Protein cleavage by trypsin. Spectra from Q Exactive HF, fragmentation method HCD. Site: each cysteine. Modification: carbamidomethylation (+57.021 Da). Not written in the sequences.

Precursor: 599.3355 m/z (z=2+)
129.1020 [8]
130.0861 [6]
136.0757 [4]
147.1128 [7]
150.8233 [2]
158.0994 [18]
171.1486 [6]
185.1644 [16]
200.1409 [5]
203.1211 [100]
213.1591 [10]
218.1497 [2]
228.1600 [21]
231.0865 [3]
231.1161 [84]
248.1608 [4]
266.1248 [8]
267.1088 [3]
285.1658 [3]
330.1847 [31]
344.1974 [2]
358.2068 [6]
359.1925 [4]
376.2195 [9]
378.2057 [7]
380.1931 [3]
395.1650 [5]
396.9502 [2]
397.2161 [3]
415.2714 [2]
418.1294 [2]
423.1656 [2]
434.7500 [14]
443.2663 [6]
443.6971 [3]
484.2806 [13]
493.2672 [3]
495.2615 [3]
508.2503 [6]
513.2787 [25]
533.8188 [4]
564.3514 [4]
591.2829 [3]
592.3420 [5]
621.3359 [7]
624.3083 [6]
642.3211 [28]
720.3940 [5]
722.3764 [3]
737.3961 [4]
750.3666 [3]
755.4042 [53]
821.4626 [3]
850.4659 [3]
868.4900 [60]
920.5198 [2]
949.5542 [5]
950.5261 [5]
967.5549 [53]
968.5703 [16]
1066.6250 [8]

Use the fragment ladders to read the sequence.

Precursor m/z = 599.3355, charge = 2+, neutral mass = 1196.656 Da.

Reading the y ions from the C-terminus, with water plus a proton (19.018) as the start:
y1 147.1128: +128.0950 = K
y2 248.1608: +101.0480 = T
y3 376.2195: +128.0587 = Q
y4 513.2787: +137.0592 = H
y5 642.3211: +129.0424 = E
y6 755.4042: +113.0831 = L/I
y7 868.4900: +113.0858 = L/I
y8 967.5549: +99.0649 = V
y9 1066.6250: +99.0701 = V
Step from the last y ion to MH+: 131.04 = M

Stepping through the b ions from the N-terminus, beginning from a proton (1.007):
b2 231.1161: +230.1088 = possibly E + T, or M + V (order not shown)
b3 330.1847: +99.0686 = V
b4 443.2663: +113.0816 = L/I

For the matched peptide, MVVLLEHQTK, the calculated mass is 1196.659 Da. The mass differences alone cannot distinguish L from I.

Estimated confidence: firm, 99%
Interpreted peaks: 147.11: y1 | 248.16: y2 | 376.22: y3 | 513.28: y4 | 642.32: y5 | 755.40: y6 | 378.21: y6++ | 868.49: y7 | 434.75: y7++ | 967.55: y8 | 484.28: y8++ | 1066.63: y9 | 533.82: y9++ | 231.12: b2 | 330.18: b3 | 443.27: b4 | 129.10: y1-H2O | 130.09: y1-NH3 | 358.21: y3-H2O | 359.19: y3-NH3 | 624.31: y5-H2O | 737.40: y6-H2O | 949.55: y8-H2O | 203.12: a2 | 415.27: a4 | 185.16: int VL-CO | 213.16: int VL | 266.12: int HQ | 267.11: int EH | 380.19: int LEH | 395.17: int EHQ | 508.25: int LEHQ